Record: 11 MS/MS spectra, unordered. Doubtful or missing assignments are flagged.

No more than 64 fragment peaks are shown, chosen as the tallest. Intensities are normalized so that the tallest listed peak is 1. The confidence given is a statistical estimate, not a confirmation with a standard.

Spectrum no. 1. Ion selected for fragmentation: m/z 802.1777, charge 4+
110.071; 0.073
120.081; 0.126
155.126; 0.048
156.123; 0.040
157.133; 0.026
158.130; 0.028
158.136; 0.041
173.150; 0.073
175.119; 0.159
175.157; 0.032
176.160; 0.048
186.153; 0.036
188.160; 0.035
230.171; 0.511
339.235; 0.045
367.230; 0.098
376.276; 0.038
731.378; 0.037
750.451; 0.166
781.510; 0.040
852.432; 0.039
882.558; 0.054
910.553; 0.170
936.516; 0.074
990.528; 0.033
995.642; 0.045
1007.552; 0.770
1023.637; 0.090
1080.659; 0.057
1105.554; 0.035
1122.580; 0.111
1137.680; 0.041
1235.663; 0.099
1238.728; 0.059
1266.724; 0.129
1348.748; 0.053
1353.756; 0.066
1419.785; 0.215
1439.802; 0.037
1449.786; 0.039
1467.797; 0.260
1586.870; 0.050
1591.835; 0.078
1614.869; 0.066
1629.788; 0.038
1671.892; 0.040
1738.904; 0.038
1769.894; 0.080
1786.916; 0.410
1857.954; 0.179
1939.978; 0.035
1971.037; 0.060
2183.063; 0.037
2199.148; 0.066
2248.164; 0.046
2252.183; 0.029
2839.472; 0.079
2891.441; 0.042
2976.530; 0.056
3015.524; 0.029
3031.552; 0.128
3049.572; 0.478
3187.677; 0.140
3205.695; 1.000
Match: [+229.1629]-HGK[+229.1629]ELGGESNFGDALLDAGESMK[+229.1629]R 99%
Fragment annotation: 3205.695 is precursor; 1007.552 is y7; 230.171 is intact tag; 1786.916 is b13; 1467.797 is b10; 1419.785 is y11; 1857.954 is b14; 910.553 is b4; 750.451 is y4; 175.119 is y1; 1266.724 is b8; 120.081 is immonium F; 1122.580 is y8; 1235.663 is y9; 367.230 is b1; 1023.637 is b5; 1769.894 is b13-NH3; 2839.472 is y23; 1591.835 is y13; 936.516 is y6; 110.071 is immonium H; 2199.148 is b17; 1353.756 is b9; 1614.869 is b11; 1971.037 is b15; 1238.728 is a8; 1080.659 is b6; 882.558 is a4; 1348.748 is y10; 1586.870 is a11; 995.642 is a5; 339.235 is a1; 1137.680 is b7; 1671.892 is b12; 781.510 is b3; 1449.786 is b10-H2O; 1738.904 is y14; 2183.063 is y19; 1439.802 is a10; 1105.554 is y8-NH3; 1939.978 is y16; 990.528 is y7-NH3; 2252.183 is b18-H2O

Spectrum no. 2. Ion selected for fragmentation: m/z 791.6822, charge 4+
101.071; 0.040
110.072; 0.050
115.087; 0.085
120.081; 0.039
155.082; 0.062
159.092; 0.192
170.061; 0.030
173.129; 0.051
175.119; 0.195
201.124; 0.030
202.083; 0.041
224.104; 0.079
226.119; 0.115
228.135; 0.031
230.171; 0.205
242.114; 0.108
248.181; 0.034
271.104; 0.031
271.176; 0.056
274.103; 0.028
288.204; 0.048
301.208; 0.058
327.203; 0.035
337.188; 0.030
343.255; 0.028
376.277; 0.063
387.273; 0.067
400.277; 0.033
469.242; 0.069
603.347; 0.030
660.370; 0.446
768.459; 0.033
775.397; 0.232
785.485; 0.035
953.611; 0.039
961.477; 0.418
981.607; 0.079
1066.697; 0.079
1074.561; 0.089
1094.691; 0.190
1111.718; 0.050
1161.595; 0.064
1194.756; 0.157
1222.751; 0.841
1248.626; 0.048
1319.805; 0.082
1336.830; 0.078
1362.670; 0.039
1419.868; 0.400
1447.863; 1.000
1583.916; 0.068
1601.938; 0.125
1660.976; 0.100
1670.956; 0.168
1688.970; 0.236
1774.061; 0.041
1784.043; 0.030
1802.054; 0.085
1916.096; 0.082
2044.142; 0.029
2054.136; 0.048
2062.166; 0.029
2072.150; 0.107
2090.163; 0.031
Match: [+229.1629]-AVQTRPVLQPQPGSLNSSIWDGSEVLR 99%
Fragment annotation: 1447.863 is b11; 1222.751 is b9; 660.370 is y6; 961.477 is y8; 1419.868 is a11; 1688.970 is b14; 775.397 is y7; 230.171 is intact tag; 175.119 is y1; 159.092 is immonium W; 1094.691 is b8; 1670.956 is b14-H2O; 1194.756 is a9; 1601.938 is b13; 226.119 is internal QP; 242.114 is internal PGS; 2072.150 is b18-H2O; 1660.976 is a14; 1074.561 is y9; 1802.054 is b15; 1319.805 is b10; 1916.096 is b16; 224.104 is internal PGS-H2O; 1066.697 is a8; 981.607 is b7; 469.242 is internal PGSLN; 1583.916 is b13-H2O; 387.273 is y3; 1161.595 is y10; 155.082 is internal PG; 301.208 is b1; 271.176 is y2-NH3; 173.129 is internal SL-CO; 1248.626 is y11; 288.204 is y2; 1774.061 is a15; 202.083 is internal NS; 101.071 is immonium Q; 1362.670 is y12; 953.611 is a7; 785.485 is b5; 400.277 is b2; 768.459 is b5-NH3; 228.135 is internal VQ; 2090.163 is b18; 603.347 is y5; 1784.043 is b15-H2O; 201.124 is internal SL; 2062.166 is a18; 274.103 is internal GSE

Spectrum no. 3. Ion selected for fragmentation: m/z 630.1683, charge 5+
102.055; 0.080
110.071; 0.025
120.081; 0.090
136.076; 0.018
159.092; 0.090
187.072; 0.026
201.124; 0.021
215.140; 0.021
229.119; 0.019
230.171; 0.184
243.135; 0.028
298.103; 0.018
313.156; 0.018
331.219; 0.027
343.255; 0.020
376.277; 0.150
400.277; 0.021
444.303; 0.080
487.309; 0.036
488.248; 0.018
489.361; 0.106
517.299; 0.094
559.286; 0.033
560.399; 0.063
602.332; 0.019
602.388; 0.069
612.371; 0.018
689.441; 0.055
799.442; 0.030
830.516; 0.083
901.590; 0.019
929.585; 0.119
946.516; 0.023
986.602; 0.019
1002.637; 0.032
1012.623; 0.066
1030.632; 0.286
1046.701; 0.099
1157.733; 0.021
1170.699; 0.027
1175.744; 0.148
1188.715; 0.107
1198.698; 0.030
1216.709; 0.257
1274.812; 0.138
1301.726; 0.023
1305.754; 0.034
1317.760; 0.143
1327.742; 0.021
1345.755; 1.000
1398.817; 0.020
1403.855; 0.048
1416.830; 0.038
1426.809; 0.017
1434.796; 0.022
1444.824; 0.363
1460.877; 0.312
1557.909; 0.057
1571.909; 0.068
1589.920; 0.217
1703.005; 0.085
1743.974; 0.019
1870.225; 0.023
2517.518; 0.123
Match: [+229.1629]-NK[+229.1629]EVTWEVLEGEVEK[+229.1629]EALK[+229.1629] 99%
Fragment annotation: 1345.755 is b7; 1444.824 is b8; 1460.877 is y9; 1030.632 is b5; 1216.709 is b6; 1589.920 is y10; 230.171 is intact tag; 376.277 is y1; 1175.744 is y6; 1317.760 is a7; 1274.812 is y7; 929.585 is b4; 1188.715 is a6; 489.361 is y2; 1046.701 is y5; 159.092 is immonium W; 1703.005 is y11; 830.516 is b3; 102.055 is immonium E; 1571.909 is y10-H2O; 1012.623 is b5-H2O; 560.399 is y3; 1557.909 is b9; 689.441 is y4; 1403.855 is y8; 1416.830 is a8; 487.309 is internal K[+229.1629]E; 1002.637 is a5; 1198.698 is b6-H2O; 243.135 is internal LE; 187.072 is internal EG; 1157.733 is y6-H2O; 201.124 is internal VT; 1327.742 is b7-H2O; 215.140 is internal LE-CO; 1743.974 is b11; 901.590 is a4; 229.119 is internal EV; 1426.809 is b8-H2O

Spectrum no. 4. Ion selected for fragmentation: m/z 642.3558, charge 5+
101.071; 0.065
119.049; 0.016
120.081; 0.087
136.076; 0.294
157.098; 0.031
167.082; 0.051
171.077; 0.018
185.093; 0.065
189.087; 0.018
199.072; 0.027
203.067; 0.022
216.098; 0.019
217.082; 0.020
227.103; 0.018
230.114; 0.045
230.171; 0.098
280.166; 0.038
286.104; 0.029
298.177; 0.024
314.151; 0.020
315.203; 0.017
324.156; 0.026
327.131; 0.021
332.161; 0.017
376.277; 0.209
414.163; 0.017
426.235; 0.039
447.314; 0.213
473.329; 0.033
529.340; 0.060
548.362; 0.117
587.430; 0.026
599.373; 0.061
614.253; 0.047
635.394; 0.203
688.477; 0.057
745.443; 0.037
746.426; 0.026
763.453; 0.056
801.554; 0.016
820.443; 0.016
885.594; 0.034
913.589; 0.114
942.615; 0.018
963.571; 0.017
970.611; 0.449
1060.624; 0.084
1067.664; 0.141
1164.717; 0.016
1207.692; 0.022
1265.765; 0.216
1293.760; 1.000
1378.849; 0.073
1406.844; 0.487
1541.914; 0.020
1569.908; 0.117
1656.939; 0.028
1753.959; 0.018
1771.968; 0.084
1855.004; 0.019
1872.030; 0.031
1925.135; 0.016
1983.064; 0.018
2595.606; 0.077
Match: [+229.1629]-K[+229.1629]TPQGPPEIYSDTQFPSLQSTAK[+229.1629] 99%
Fragment annotation: 1293.760 is b8; 1406.844 is b9; 970.611 is b5; 136.076 is immonium Y; 1265.765 is a8; 447.314 is y2; 376.277 is y1; 635.394 is y4; 1067.664 is b6; 548.362 is y3; 1569.908 is b10; 913.589 is b4; 230.171 is intact tag; 120.081 is immonium F; 1060.624 is y8; 1771.968 is b12; 1378.849 is a9; 185.093 is internal PS; 101.071 is immonium Q; 688.477 is b2; 763.453 is y5; 167.082 is internal PS-H2O; 230.114 is internal TQ; 426.235 is internal PSLQ; 280.166 is internal PSL-H2O; 745.443 is y5-H2O; 885.594 is a4; 157.098 is internal PS-CO; 1656.939 is b11; 199.072 is internal DT-H2O; 587.430 is b1; 324.156 is internal PPE; 746.426 is y5-NH3; 298.177 is internal PSL; 1207.692 is y9; 203.067 is internal SD; 217.082 is internal DT; 1541.914 is a10; 314.151 is internal FPS-H2O; 1855.004 is b13-H2O; 216.098 is internal QS; 942.615 is a5; 189.087 is internal ST; 1753.959 is b12-H2O; 1983.064 is b14-H2O; 171.077 is internal ST-H2O; 227.103 is internal PE; 332.161 is internal FPS; 963.571 is y7; 1164.717 is b7

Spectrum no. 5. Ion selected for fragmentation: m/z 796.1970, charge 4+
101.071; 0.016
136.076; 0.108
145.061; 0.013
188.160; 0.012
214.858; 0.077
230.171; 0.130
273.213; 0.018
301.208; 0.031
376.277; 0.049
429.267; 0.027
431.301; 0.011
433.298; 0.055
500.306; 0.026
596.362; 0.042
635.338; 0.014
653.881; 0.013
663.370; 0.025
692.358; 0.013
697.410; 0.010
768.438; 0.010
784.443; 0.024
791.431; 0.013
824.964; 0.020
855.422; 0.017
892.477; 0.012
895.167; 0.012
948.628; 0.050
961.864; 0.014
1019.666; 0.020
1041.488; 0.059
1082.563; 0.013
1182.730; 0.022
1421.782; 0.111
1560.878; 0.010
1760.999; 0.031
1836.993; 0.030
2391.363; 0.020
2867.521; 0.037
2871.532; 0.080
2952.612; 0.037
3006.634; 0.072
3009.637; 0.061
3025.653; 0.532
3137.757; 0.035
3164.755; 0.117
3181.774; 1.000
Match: [+229.1629]-AQAYQTGK[+229.1629]DISTNYYASQK[+229.1629]K[+229.1629] 99%
Fragment annotation: 3181.774 is precursor; 230.171 is intact tag; 1421.782 is b9; 136.076 is immonium Y; 948.628 is y4; 376.277 is y1; 301.208 is b1; 1760.999 is y11; 1836.993 is b13; 429.267 is b2; 500.306 is b3; 663.370 is b4; 1182.730 is y6; 2391.363 is y15; 1019.666 is y5; 273.213 is a1; 101.071 is immonium Q; 653.881 is b8++; 791.431 is b5; 892.477 is b6; 431.301 is y3++; 1560.878 is y9

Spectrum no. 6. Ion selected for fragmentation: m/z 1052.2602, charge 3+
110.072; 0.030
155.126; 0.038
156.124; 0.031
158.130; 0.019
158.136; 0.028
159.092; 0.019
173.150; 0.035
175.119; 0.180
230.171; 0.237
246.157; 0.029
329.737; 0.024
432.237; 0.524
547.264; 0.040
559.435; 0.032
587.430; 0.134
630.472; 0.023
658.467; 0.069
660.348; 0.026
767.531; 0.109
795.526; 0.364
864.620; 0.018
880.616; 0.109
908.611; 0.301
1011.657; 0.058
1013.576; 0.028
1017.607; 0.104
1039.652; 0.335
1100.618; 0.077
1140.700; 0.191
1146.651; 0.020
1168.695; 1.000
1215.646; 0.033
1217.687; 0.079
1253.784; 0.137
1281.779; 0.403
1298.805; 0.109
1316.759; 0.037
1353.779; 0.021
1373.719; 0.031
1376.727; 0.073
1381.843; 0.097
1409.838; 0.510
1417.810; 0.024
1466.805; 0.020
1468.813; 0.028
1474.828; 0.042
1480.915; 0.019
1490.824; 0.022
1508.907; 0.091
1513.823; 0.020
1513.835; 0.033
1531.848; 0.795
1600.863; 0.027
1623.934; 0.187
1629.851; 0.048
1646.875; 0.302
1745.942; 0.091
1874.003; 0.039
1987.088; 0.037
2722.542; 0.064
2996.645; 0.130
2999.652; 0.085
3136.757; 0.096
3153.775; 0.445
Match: [+229.1629]-EFLLTGREDLQPVQIQSLETLGVLAR 50%
Fragment annotation: 1531.848 is b11; 1409.838 is y13-H2O; 230.171 is intact tag; 1623.934 is y15; 175.119 is y1; 1508.907 is y14-H2O; 1316.759 is y24-NH3++; 246.157 is y2; 1490.824 is b25++; 1513.823 is b11-H2O

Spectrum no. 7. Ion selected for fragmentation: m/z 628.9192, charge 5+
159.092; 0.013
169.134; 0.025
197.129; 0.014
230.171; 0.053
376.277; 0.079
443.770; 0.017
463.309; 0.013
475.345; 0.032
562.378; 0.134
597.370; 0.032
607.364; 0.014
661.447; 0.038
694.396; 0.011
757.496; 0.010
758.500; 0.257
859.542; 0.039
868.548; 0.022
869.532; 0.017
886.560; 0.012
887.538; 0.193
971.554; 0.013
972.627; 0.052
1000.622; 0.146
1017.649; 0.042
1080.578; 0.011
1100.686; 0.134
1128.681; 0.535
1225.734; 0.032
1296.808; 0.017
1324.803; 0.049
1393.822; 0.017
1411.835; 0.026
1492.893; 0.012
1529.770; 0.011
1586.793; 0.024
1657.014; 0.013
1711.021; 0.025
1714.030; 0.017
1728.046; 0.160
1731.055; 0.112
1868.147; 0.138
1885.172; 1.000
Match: [+229.1629]-RVEHNQSYSQAGITETEWTSGSSK[+229.1629] 90%
Fragment annotation: 376.277 is y1; 230.171 is intact tag; 1586.793 is b12; 607.364 is y4; 463.309 is y2; 159.092 is immonium W; 694.396 is y5; 1529.770 is b11; 1080.578 is b7

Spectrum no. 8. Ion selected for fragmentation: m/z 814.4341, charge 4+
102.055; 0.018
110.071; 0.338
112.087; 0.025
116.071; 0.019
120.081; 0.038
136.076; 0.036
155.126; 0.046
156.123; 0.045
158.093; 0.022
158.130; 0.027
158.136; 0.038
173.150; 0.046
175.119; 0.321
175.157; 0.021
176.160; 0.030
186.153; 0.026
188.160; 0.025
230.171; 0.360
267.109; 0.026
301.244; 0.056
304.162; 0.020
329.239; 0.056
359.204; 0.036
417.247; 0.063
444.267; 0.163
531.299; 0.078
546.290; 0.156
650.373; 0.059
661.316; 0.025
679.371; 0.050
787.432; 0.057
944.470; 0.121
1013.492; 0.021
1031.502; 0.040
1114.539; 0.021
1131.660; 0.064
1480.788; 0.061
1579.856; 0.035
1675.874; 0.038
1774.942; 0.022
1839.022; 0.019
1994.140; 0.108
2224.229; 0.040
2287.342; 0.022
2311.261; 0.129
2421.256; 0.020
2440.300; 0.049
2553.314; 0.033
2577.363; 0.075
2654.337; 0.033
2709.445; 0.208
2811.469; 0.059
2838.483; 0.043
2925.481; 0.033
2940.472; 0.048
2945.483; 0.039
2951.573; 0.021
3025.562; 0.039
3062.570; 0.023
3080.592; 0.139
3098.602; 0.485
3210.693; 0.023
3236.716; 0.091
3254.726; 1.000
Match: [+229.1629]-VDSFHESTEGK[+229.1629]VGYELK[+229.1629]DEIER 99%
Fragment annotation: 3254.726 is precursor; 230.171 is intact tag; 110.071 is immonium H; 175.119 is y1; 2709.445 is b18; 444.267 is b2; 546.290 is y4; 3080.592 is b21; 2311.261 is y16; 944.470 is b6; 1994.140 is y13; 531.299 is b3; 2577.363 is y18; 1131.660 is y7; 417.247 is y3; 1480.788 is y10; 2811.469 is y20; 329.239 is b1; 301.244 is a1; 2440.300 is y17; 2838.483 is b19; 1031.502 is b7; 2224.229 is y15; 120.081 is immonium F; 1675.874 is b11; 136.076 is immonium Y; 1579.856 is y11; 267.109 is internal HE; 112.087 is immonium R-NH3; 661.316 is y5; 158.093 is y1-NH3; 1774.942 is b12; 1114.539 is b8-H2O; 1013.492 is b7-H2O; 2951.573 is b20; 304.162 is y2; 102.055 is immonium E

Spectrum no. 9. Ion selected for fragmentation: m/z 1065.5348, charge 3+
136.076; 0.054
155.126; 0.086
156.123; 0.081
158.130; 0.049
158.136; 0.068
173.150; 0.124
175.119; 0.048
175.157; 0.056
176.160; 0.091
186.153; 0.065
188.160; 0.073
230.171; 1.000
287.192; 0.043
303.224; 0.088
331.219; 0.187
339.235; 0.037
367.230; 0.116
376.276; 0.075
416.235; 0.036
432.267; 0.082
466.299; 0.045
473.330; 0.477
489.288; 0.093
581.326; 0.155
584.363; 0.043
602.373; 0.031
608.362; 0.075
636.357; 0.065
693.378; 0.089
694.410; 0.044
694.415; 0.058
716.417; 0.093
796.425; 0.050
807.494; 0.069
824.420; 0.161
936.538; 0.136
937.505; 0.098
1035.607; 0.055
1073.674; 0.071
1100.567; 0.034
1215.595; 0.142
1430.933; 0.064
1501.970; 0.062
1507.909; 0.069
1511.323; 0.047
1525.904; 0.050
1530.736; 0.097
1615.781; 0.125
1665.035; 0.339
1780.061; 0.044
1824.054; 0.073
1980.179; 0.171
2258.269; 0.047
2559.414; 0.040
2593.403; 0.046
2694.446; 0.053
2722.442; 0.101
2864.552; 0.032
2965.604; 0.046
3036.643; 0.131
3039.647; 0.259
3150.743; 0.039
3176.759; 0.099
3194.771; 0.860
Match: [+229.1629]-HVDLLEVAQETDGFSGSDLK[+229.1629]EMC[+57.0215]R 90%
Fragment annotation: 230.171 is intact tag; 581.326 is b3; 936.538 is b6; 1615.781 is y12; 367.230 is b1; 807.494 is b5; 1035.607 is b7; 175.119 is y1; 466.299 is b2; 694.410 is b4; 339.235 is a1

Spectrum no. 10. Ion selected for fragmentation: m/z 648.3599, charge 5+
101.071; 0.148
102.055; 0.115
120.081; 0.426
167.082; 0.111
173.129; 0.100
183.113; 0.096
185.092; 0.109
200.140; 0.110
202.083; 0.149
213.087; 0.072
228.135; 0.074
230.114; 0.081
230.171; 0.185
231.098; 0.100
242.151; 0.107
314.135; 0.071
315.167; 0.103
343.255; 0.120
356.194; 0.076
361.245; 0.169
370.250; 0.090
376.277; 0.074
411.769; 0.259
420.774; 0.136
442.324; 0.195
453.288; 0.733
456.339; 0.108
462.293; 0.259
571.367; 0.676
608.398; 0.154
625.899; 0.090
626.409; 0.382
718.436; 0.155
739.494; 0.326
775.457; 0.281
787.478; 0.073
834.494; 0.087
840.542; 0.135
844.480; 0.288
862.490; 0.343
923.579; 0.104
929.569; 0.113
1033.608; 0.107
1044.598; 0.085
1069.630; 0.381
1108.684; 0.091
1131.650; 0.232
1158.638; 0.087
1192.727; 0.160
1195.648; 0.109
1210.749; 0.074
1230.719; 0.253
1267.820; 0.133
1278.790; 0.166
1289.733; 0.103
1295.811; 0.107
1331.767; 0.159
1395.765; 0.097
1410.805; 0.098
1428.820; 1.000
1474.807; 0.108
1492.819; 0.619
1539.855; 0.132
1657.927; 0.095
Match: [+229.1629]-LLDFGSLSNLQVTQPTVGM[+15.9949]NFK[+229.1629]TPR 90%
Fragment annotation: 1428.820 is y11-CH4SO; 571.367 is b3; 1492.819 is y11; 120.081 is immonium F; 862.490 is b6; 844.480 is b6-H2O; 775.457 is b5; 1230.719 is y9-CH4SO; 1131.650 is y8-CH4SO; 230.171 is intact tag; 1331.767 is y10-CH4SO; 718.436 is b4; 101.071 is immonium Q; 343.255 is b1; 1195.648 is y8; 456.339 is b2; 1474.807 is y11-H2O; 315.167 is internal LSN; 1289.733 is b10; 1395.765 is y10; 1657.927 is y13-CH4SO; 1158.638 is b9-H2O; 834.494 is a6; 1044.598 is b8-H2O; 356.194 is y3-NH3

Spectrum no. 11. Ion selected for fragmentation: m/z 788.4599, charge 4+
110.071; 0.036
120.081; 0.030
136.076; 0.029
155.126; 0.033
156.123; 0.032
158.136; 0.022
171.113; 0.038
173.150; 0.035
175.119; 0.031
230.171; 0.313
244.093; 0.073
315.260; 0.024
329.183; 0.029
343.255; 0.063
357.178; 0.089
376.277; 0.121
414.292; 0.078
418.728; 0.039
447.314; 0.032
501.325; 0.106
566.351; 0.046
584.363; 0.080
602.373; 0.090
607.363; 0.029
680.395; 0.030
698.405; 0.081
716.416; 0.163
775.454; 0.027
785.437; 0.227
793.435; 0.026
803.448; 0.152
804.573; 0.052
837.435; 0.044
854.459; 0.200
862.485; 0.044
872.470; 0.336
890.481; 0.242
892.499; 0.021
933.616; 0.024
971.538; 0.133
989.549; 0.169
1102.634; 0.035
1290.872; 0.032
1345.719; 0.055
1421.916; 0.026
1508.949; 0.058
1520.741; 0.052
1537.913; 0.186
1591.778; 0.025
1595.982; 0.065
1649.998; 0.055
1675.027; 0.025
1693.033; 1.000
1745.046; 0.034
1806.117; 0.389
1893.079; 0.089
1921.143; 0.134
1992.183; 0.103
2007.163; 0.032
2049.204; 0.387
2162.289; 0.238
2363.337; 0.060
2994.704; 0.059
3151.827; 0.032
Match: [+229.1629]-LASTNSSVLGADLPSSMK[+229.1629]EK[+229.1629]AK[+229.1629] 99%
Fragment annotation: 1693.033 is y9; 1806.117 is y10; 2049.204 is y13; 872.470 is b7-H2O; 230.171 is intact tag; 890.481 is b7; 2162.289 is y14; 785.437 is b6-H2O; 989.549 is b8; 716.416 is b5; 803.448 is b6; 1921.143 is y11; 971.538 is b8-H2O; 376.277 is y1; 501.325 is b3; 1992.183 is y12; 602.373 is b4; 357.178 is internal LGAD; 698.405 is b5-H2O; 584.363 is b4-H2O; 414.292 is b2; 244.093 is internal GAD; 1595.982 is y8; 343.255 is b1; 1508.949 is y7; 1345.719 is b12; 804.573 is y3; 862.485 is a7; 171.113 is internal LG; 1102.634 is b9; 1290.872 is y5; 447.314 is y2; 775.454 is a6; 1421.916 is y6; 1675.027 is y9-H2O; 933.616 is y4; 315.260 is a1

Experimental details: Organism: Homo sapiens. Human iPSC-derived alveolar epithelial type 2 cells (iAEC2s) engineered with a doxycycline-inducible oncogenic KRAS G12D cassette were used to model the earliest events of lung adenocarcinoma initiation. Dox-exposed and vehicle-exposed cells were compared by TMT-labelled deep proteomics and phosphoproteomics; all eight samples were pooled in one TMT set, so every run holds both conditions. Proteins were proteolysed with trypsin. The mass spectrometer used for acquisition was Q Exactive HF-X. Fragments with a clear isotope pattern were recalculated as singly charged ions.